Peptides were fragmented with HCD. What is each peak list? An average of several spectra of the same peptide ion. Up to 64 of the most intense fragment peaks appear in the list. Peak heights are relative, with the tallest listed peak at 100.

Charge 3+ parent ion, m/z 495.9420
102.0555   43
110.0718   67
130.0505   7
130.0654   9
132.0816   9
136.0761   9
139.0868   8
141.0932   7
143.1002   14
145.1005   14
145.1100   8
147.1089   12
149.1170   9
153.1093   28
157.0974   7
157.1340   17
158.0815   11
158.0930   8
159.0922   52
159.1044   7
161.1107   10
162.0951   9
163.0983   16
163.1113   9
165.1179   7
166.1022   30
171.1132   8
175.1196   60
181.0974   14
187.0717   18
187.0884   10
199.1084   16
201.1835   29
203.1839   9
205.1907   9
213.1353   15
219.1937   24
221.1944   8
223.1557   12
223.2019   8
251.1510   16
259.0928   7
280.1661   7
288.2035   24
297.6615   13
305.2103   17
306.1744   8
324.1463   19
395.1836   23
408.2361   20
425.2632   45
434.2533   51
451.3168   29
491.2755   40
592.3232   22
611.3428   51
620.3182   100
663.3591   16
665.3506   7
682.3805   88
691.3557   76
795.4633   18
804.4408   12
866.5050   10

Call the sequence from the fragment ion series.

The neutral mass calculated from the precursor m/z 495.9420 and charge 3+ is 1484.804 Da.

y ions, from the C-terminus, starting at water plus a proton (19.018):
y1 175.1196: +156.1018 = R
y2 288.2035: +113.0839 = L/I
y3 425.2632: +137.0597 = H
y4 611.3428: +186.0796 = W
y5 682.3805: +71.0377 = A
y6 795.4633: +113.0828 = L/I
y7 866.5050: +71.0417 = A
Intact peptide (MH+) less the final y ion: 619.31 = a gap, not read here

b ladder (N-terminus first), start = proton (1.007):
b1 434.2533: +433.2460 = E with the terminal +304.21
b2 491.2755: +57.0222 = G
b3 620.3182: +129.0427 = E
b4 691.3557: +71.0375 = A
b5 804.4408: +113.0851 = L/I

(+304.21)-EGEAIAWHLR is the matched peptide, and its calculated mass is 1484.804 Da. Caveat: nothing in these steps tells L from I.

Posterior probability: 99%
Matched peaks: {"b3": 620.32, "y5": 682.38, "b4": 691.36, "immonium H": 110.07, "y1": 175.12, "immonium W": 159.09, "y4": 611.34, "b1": 434.25, "y3": 425.26, "immonium E": 102.06, "b2": 491.28, "y2": 288.20, "int. AWH": 395.18, "a3": 592.32, "y3-17": 408.24, "int. WH": 324.15, "int. GE": 187.07, "y6": 795.46, "whole tag": 305.21, "int. HL": 251.15, "a4": 663.36, "y3^2": 213.14, "y4-17^2": 297.66, "int. HL-28": 223.16, "b5": 804.44, "y7": 866.51, "y1-17": 158.09, "y4^2": 306.17, "y5-17": 665.35}